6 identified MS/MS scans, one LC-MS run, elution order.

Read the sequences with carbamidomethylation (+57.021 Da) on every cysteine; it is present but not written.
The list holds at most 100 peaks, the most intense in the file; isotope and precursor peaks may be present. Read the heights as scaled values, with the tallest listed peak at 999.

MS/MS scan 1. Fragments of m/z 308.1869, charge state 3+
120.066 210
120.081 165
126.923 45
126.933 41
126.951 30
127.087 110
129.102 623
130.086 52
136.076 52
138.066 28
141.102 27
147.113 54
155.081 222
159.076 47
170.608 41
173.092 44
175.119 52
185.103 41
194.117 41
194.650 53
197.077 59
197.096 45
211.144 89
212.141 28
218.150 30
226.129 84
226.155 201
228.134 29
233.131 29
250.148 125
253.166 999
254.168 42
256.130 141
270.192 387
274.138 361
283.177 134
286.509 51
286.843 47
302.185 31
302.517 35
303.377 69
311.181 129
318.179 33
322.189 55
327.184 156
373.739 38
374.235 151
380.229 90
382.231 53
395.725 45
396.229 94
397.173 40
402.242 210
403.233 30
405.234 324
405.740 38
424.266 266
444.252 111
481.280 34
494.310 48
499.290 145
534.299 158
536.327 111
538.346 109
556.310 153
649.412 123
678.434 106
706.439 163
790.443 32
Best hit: LRPGPKPGT
Reliability: almost certain, 99%
Peaks accounted for:
* 120.066 = y1
* 127.087 = b2-NH3++
* 155.081 = PG internal
* 159.076 = y2-H2O
* 175.119 = b3-H2O++
* 226.155 = PK internal
* 250.148 = y5++
* 253.166 = b2-NH3
* 254.168 = b2-NH3 13C
* 256.130 = y3-H2O
* 270.192 = b2
* 274.138 = y3
* 283.177 = GPK internal
* 302.185 = parent-H2O+++
* 302.517 = parent-NH3+++
* 311.181 = RPG internal
* 318.179 = y7-H2O++
* 327.184 = y7++
* 373.739 = b7++
* 380.229 = PGPK internal
* 396.229 = y8-H2O++
* 402.242 = y4
* 405.234 = y8++
* 424.266 = b4
* 481.280 = y5-H2O
* 499.290 = y5
* 556.310 = y6
* 649.412 = b6

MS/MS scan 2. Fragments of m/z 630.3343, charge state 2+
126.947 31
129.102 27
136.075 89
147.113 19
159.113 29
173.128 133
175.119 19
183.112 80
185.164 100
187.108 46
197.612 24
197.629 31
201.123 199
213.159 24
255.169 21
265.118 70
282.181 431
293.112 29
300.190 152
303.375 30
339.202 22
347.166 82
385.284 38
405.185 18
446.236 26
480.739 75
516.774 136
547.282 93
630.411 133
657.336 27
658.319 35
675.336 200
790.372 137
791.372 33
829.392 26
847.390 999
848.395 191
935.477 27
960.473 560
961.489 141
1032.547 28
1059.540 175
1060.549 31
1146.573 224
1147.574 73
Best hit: ISVLGDQTVRDG
Reliability: almost certain, 98%
Peaks accounted for:
* 159.113 = SV-CO internal
* 173.128 = a2
* 183.112 = b2-H2O
* 185.164 = VL-CO internal
* 187.108 = SV internal
* 201.123 = b2
* 213.159 = VL internal
* 282.181 = b3-H2O
* 300.190 = b3
* 347.166 = y3
* 446.236 = y4
* 480.739 = y9++
* 547.282 = y5
* 657.336 = y6-H2O
* 658.319 = y6-NH3
* 675.336 = y6
* 790.372 = y7
* 791.372 = y7 13C
* 847.390 = y8
* 848.395 = y8 13C
* 960.473 = y9
* 1059.540 = y10
* 1060.549 = y10 13C
* 1146.573 = y11
* 1147.574 = y11 13C

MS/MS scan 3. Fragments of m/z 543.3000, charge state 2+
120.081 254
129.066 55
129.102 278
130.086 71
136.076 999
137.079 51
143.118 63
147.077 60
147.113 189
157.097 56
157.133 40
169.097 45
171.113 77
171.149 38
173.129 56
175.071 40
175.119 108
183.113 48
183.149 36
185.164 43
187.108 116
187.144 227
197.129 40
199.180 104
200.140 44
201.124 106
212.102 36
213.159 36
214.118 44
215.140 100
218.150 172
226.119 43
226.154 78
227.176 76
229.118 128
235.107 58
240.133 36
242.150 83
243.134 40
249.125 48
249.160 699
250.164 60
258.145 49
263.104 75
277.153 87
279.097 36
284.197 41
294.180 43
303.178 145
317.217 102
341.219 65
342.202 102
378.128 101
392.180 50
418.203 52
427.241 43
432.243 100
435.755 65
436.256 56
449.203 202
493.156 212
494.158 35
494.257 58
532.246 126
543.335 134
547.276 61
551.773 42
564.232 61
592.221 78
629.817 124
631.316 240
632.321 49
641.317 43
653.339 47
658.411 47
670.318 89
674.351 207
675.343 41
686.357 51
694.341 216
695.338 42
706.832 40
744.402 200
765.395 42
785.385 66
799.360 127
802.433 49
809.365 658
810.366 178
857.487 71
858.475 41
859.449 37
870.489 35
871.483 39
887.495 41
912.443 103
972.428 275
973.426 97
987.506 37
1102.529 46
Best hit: IDILVNN[Deamidated]GAR
Reliability: highly likely, 90%
Peaks accounted for:
* 175.119 = y1
* 201.124 = a2
* 229.118 = b2
* 303.178 = y3
* 342.202 = b3
* 418.203 = y4
* 532.246 = y5
* 631.316 = y6
* 632.321 = y6 13C
* 744.402 = y7
* 857.487 = y8

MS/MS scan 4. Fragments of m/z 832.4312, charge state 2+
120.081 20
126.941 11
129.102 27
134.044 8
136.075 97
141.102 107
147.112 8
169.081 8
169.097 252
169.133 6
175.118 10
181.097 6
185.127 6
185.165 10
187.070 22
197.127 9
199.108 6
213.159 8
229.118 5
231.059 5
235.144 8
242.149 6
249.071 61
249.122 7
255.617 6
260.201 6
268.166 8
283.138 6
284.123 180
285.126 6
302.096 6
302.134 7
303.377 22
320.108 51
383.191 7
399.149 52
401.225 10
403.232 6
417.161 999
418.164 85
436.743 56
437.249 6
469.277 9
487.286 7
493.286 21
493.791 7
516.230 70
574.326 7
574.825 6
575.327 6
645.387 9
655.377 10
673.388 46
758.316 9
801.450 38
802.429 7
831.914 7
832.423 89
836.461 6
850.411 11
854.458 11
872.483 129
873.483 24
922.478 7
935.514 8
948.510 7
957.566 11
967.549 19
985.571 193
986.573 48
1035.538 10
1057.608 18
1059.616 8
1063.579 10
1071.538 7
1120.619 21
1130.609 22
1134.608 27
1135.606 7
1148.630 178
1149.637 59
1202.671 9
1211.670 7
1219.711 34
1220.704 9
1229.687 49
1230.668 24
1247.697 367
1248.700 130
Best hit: KGSITSVQAIYVPADD
Reliability: almost certain, 99%
Peaks accounted for:
* 134.044 = y1
* 136.075 = Imm-Y
* 169.097 = b2-NH3
* 169.133 = VP-CO internal
* 185.127 = AI internal
* 187.070 = AD internal
* 197.127 = VP internal
* 231.059 = y2-H2O
* 249.071 = y2
* 268.166 = VPA internal
* 284.123 = PAD internal
* 285.126 = PAD internal 13C
* 302.096 = y3-H2O
* 320.108 = y3
* 383.191 = VPAD internal
* 399.149 = y4-H2O
* 401.225 = b8++
* 417.161 = y4
* 418.164 = y4 13C
* 436.743 = b9++
* 437.249 = b9++ 13C
* 469.277 = b5-H2O
* 487.286 = b5
* 493.286 = b10++
* 493.791 = b10++ 13C
* 516.230 = y5
* 655.377 = b7-H2O
* 673.388 = b7
* 801.450 = b8
* 832.423 = parent++
* 872.483 = b9
* 873.483 = b9 13C
* 957.566 = a10
* 967.549 = b10-H2O
* 985.571 = b10
* 986.573 = b10 13C
* 1130.609 = b11-H2O
* 1148.630 = b11
* 1149.637 = b11 13C
* 1219.711 = a12
* 1220.704 = a12 13C
* 1229.687 = b12-H2O
* 1230.668 = b12-NH3
* 1247.697 = b12
* 1248.700 = b12 13C

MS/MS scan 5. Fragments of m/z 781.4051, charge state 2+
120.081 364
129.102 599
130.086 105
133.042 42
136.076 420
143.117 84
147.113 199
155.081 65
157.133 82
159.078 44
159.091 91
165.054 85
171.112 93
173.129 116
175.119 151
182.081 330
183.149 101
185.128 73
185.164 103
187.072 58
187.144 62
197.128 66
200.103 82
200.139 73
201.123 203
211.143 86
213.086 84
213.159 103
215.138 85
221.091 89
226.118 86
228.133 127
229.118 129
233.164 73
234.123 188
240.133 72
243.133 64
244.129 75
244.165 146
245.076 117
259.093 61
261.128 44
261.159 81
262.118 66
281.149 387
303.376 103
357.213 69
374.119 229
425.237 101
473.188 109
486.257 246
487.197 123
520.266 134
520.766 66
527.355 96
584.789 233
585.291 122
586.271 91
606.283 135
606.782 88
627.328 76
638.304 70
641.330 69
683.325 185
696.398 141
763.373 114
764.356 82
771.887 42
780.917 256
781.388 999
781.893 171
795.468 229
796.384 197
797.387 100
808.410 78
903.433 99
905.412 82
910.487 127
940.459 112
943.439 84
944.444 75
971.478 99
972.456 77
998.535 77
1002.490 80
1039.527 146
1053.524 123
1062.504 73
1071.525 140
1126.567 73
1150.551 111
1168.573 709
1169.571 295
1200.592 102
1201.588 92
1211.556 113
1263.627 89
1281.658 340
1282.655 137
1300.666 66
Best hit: LDKEPIVDEEIVY
Reliability: almost certain, 99%
Peaks accounted for:
* 136.076 = Imm-Y
* 182.081 = y1
* 201.123 = a2
* 229.118 = b2
* 281.149 = y2
* 357.213 = b3
* 374.119 = DEE internal
* 425.237 = PIVD internal
* 473.188 = VDEE internal
* 486.257 = b4
* 520.266 = b9++
* 520.766 = b9++ 13C
* 584.789 = b10++
* 585.291 = b10++ 13C
* 641.330 = b11++
* 683.325 = PIVDEE internal
* 696.398 = b6
* 795.468 = b7
* 910.487 = b8
* 1039.527 = b9
* 1150.551 = b10-H2O
* 1168.573 = b10
* 1169.571 = b10 13C
* 1281.658 = b11
* 1282.655 = b11 13C

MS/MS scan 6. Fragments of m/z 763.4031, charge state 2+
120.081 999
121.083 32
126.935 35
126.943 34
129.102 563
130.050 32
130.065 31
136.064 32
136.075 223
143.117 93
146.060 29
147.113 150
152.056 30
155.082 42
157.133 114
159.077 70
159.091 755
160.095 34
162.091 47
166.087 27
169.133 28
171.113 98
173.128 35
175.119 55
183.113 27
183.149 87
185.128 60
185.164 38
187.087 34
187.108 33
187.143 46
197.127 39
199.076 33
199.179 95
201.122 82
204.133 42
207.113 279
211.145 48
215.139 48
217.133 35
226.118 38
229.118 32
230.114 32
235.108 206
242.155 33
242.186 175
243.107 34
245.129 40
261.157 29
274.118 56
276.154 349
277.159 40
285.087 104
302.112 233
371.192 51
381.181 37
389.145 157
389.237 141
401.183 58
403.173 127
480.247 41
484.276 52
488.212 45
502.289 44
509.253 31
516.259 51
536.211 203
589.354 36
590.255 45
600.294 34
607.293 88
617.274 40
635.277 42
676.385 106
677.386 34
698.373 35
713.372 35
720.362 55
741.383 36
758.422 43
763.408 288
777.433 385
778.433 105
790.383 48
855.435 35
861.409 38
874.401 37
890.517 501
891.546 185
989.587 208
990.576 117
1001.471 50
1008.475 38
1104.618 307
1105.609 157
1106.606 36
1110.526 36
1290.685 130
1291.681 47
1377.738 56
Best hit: FSWDVITSSILKE isolated at M+1
Reliability: almost certain, 99%
Peaks accounted for:
* 120.081 = Imm-F
* 121.083 = Imm-F 13C
* 130.050 = y1-H2O
* 159.091 = Imm-W
* 160.095 = Imm-W 13C
* 173.128 = SI-CO internal
* 183.113 = SI-H2O internal
* 187.143 = IT-CO internal
* 197.127 = IT-H2O internal
* 201.122 = SI internal
* 207.113 = a2
* 215.139 = IT internal
* 235.108 = b2
* 242.186 = LK internal
* 274.118 = SW internal
* 276.154 = y2
* 277.159 = y2 13C
* 302.112 = WD internal
* 389.145 = SWD internal
* 389.237 = y3
* 401.183 = WDV internal
* 403.173 = b3-H2O
* 488.212 = SWDV internal
* 536.211 = b4
* 589.354 = y5
* 617.274 = b5-H2O
* 635.277 = b5
* 676.385 = y6
* 677.386 = y6 13C
* 777.433 = y7
* 778.433 = y7 13C
* 890.517 = y8
* 989.587 = y9
* 1104.618 = y10
* 1290.685 = y11
* 1291.681 = y11 13C
* 1377.738 = b12

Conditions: For digestion, trypsin was used. Fragmentation: HCD.